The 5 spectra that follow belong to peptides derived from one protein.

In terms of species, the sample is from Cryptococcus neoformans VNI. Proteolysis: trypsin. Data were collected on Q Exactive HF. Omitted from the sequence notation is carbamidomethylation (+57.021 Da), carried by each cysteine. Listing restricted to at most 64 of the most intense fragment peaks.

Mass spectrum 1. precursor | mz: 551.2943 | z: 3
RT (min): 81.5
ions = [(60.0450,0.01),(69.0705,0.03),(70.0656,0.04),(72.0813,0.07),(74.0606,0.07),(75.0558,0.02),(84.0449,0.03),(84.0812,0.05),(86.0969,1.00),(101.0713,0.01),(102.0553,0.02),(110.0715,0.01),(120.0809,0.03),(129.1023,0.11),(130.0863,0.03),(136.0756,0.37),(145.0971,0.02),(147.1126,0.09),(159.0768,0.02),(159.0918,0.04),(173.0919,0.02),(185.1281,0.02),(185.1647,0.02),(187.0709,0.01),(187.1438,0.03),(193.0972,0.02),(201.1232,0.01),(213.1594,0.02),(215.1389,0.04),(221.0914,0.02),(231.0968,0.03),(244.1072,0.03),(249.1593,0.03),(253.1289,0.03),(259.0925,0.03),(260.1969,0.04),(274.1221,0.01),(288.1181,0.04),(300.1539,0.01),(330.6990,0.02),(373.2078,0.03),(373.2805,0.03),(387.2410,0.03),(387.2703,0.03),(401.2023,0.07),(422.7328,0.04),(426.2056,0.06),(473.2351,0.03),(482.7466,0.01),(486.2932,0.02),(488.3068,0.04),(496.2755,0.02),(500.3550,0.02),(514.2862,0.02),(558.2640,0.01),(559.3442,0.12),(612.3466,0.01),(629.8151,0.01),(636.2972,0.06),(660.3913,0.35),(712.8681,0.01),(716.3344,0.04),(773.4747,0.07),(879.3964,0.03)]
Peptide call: GWKGETGYITADLIK (confident, 99%)
Fragment annotation: 74.0606 y1^2, 84.0449 immonium E-18, 84.0812 immonium K-17, 86.0969 immonium L/I, 102.0553 immonium E, 129.1023 y1-18, 130.0863 y1-17, 136.0756 immonium Y, 145.0971 internal TA-28, 147.1126 y1, 159.0768 internal TG, 159.0918 immonium W, 173.0919 internal TA, 187.0709 internal GE, 187.1438 y3^2, 193.0972 internal GY-28, 215.1389 internal IT, 221.0914 internal GY, 231.0968 internal ET, 244.1072 b2, 260.1969 y2, 288.1181 internal GET, 300.1539 internal ADL, 330.6990 y6^2, 373.2805 y3, 387.2410 y7^2, 401.2023 internal ITAD, 488.3068 y4, 558.2640 b5, 559.3442 y5, 660.3913 y6, 716.3344 b7, 773.4747 y7, 879.3964 b8

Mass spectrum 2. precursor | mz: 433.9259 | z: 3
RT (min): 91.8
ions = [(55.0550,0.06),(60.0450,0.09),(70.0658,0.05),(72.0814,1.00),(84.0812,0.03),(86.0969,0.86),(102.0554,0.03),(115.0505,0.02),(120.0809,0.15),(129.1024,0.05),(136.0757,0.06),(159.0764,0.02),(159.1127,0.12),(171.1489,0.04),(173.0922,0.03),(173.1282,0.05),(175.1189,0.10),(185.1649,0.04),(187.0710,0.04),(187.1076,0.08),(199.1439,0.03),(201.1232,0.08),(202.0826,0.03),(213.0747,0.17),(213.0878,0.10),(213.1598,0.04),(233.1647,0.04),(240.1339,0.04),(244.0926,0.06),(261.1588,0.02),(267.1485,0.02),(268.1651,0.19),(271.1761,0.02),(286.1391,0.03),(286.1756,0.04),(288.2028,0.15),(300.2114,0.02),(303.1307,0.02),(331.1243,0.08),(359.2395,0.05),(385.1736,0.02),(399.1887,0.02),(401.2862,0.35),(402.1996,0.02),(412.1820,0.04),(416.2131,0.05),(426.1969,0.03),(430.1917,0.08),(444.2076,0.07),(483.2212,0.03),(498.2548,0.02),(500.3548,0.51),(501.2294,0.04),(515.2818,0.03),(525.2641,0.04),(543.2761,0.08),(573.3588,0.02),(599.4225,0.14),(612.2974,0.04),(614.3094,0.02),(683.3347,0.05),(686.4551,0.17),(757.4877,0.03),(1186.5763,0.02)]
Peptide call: ISGGEVASVVLLR (confident, 99%)
Fragment annotation: 60.0450 immonium S, 72.0814 immonium V, 86.0969 immonium L/I, 102.0554 immonium E, 115.0505 internal GG, 159.0764 internal AS, 159.1127 internal SV-28, 171.1489 internal VV-28, 173.1282 a2, 175.1189 y1, 185.1649 internal VL-28, 187.0710 internal GE, 187.1076 internal SV, 199.1439 internal VV, 201.1232 b2, 202.0826 internal SGG, 213.1598 internal VL, 240.1339 b3-18, 244.0926 internal GGE, 268.1651 internal SVV-18, 271.1761 y2-17, 286.1391 internal GEV, 286.1756 internal SVV, 288.2028 y2, 300.2114 y5^2, 331.1243 internal SGGE, 401.2862 y3, 416.2131 a5, 426.1969 b5-18, 444.2076 b5, 500.3548 y4, 515.2818 a6, 525.2641 b6-18, 543.2761 b6, 599.4225 y5, 614.3094 b7, 683.3347 b8-18, 686.4551 y6, 757.4877 y7

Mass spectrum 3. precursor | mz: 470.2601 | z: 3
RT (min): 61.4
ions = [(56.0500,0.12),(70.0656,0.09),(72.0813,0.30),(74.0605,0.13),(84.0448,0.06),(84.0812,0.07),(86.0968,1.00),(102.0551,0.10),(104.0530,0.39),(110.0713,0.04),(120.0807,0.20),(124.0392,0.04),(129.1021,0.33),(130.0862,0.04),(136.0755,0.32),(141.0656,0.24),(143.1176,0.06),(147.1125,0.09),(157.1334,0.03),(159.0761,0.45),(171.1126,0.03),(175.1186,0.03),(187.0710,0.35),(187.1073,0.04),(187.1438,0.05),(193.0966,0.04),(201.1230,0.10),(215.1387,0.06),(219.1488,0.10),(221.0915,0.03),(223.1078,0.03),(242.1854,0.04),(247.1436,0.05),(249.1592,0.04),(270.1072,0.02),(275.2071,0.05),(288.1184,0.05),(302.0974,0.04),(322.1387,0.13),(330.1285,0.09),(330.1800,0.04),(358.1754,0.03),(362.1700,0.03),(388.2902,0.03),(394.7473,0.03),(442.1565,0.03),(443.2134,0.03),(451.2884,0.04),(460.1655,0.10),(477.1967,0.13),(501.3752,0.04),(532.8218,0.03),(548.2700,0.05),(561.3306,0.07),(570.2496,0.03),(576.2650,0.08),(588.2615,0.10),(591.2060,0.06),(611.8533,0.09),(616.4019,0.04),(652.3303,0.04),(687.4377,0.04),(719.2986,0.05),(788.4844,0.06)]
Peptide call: GETGYITADLIKK (confident, 99%)
Fragment annotation: 74.0605 y1^2, 84.0448 immonium E-18, 84.0812 immonium K-17, 86.0968 immonium L/I, 102.0551 immonium E, 129.1021 y1-18, 130.0862 y1-17, 136.0755 immonium Y, 147.1125 y1, 159.0761 a2, 187.0710 b2, 187.1438 internal IT-28, 193.0966 internal GY-28, 215.1387 internal IT, 221.0915 internal GY, 242.1854 internal IK, 270.1072 b3-18, 275.2071 y2, 288.1184 b3, 322.1387 internal TGY, 388.2902 y3, 394.7473 y7^2, 451.2884 y8^2, 501.3752 y4, 532.8218 y9^2, 561.3306 y10^2, 611.8533 y11^2, 616.4019 y5, 687.4377 y6, 788.4844 y7

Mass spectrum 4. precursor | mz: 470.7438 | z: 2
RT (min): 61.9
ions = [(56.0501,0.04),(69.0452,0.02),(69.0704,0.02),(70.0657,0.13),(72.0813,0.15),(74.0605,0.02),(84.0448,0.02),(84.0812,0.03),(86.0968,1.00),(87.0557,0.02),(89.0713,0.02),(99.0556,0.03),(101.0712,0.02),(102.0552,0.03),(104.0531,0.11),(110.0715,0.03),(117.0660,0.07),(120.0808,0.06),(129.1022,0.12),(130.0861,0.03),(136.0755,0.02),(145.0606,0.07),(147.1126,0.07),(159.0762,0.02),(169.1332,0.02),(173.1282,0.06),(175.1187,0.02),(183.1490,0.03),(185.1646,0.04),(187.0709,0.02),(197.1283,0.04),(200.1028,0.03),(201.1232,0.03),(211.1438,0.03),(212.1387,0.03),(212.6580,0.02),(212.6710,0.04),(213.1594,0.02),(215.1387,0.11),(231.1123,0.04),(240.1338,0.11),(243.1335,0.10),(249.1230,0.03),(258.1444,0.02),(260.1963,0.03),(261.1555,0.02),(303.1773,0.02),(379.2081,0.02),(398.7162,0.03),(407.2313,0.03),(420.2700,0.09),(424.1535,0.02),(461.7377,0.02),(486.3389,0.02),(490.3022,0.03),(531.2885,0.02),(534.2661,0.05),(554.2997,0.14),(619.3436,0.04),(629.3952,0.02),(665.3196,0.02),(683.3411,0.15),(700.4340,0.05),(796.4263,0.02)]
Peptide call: GSIEFM[Oxidation]IK (confident, 99%)
Fragment annotation: 84.0448 immonium E-18, 84.0812 immonium K-17, 86.0968 immonium L/I, 102.0552 immonium E, 104.0531 immonium M, 117.0660 a2, 120.0808 immonium F, 129.1022 y1-18, 130.0861 y1-17, 145.0606 b2, 147.1126 y1, 173.1282 internal SI-28, 201.1232 internal SI, 215.1387 internal IE-28, 240.1338 b3-18, 243.1335 internal IE, 258.1444 b3, 260.1963 y2, 398.7162 y6^2, 407.2313 y3, 424.1535 internal EFM[Oxidation], 461.7377 prec-18^2, 490.3022 y4-64, 554.2997 y4, 619.3436 y5-64, 683.3411 y5, 796.4263 y6

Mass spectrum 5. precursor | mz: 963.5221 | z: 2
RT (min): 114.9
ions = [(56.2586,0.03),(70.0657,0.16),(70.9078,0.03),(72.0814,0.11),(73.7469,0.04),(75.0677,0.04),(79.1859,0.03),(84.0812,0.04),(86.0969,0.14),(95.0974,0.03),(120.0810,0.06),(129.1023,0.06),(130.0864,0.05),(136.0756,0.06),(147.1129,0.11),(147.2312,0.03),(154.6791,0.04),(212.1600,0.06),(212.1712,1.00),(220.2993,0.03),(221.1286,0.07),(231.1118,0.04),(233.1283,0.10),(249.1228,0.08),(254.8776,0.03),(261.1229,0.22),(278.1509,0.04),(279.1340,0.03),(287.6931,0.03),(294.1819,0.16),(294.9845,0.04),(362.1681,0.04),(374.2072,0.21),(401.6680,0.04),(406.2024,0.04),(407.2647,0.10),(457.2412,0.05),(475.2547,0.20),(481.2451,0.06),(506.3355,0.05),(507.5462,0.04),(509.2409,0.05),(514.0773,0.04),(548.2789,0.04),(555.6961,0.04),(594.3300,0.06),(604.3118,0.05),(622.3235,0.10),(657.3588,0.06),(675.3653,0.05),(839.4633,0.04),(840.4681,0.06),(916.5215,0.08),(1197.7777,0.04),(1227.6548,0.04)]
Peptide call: FTPYLTSLSPGQQVLFK (confident, 99%)
Fragment annotation: 70.0657 immonium P, 72.0814 immonium V, 84.0812 immonium K-17, 86.0969 immonium L/I, 120.0810 immonium F, 129.1023 y1-18, 130.0864 y1-17, 136.0756 immonium Y, 147.1129 y1, 221.1286 a2, 231.1118 b2-18, 249.1228 b2, 294.1819 y2, 362.1681 internal TPY, 374.2072 internal PYL, 407.2647 y3, 475.2547 internal TPYL, 481.2451 a4, 506.3355 y4, 509.2409 b4, 594.3300 a5, 604.3118 b5-18, 622.3235 b5, 839.4633 y15^2, 916.5215 y8

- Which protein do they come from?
  cytochrome-b5 reductase (CNAG_05462, J9VWT4).

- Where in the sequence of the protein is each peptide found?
  ISGGEVASVVLLR (126-138), GSIEFMIK (168-175), FTPYLTSLSPGQQVLFK (182-198), GWKGETGYITADLIK (284-298), GETGYITADLIKK (287-299).

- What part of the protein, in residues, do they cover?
  A total of 54 of 352 residues (15%).